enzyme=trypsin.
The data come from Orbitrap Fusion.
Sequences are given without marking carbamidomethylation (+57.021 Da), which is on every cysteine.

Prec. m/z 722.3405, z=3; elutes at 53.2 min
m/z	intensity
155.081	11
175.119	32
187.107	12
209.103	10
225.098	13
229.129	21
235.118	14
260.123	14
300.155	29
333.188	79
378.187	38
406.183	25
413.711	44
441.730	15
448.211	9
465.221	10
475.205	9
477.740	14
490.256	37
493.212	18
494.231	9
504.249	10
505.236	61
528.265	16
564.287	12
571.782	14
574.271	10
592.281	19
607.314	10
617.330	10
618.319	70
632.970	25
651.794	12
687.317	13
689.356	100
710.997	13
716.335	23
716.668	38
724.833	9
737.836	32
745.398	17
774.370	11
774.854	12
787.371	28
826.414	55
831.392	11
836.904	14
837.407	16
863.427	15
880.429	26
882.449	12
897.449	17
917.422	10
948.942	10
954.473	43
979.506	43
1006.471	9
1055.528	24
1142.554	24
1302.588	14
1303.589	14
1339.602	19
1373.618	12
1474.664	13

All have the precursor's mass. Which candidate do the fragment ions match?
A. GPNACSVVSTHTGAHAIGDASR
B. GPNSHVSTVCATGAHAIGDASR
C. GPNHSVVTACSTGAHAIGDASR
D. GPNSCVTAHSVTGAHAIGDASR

Choose C, GPNHSVVTACSTGAHAIGDASR. How many b and y ions match? 16 for A, 20 for B, 31 for C and 16 for D.

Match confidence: confident, 99%
Marked peaks: 175.12: y1, 333.19: y3, 448.21: y4, 505.24: y5, 618.32: y6, 689.36: y7, 826.41: y8, 413.71: y8++, 897.45: y9, 954.47: y10, 477.74: y10++, 1055.53: y11, 528.27: y11++, 1142.55: y12, 571.78: y12++, 1302.59: y13, 651.79: y13++, 1373.62: y14, 687.32: y14++, 1474.66: y15, 737.84: y15++, 787.37: y16++, 836.90: y17++, 880.43: y18++, 948.94: y19++, 632.97: y19+++, 155.08: b2, 406.18: b4, 493.21: b5, 592.28: b6, 863.43: b9, 1339.60: b14, 475.21: b5-H2O, 574.27: b6-H2O, 378.19: a4, 465.22: a5, 564.29: a6, 716.34: precursor-H2O+++, 716.67: precursor-NH3+++, 187.11: int SV, 209.10: int AH, 225.10: int HS, 837.41: y17++ isotope, 1303.59: y13 isotope
Apparently also in the isolation window: LDAYPHQLSGGQR [z=2] - 300.16: b3, 504.25: y5, 745.40: y7, 882.45: y8, 979.51: y9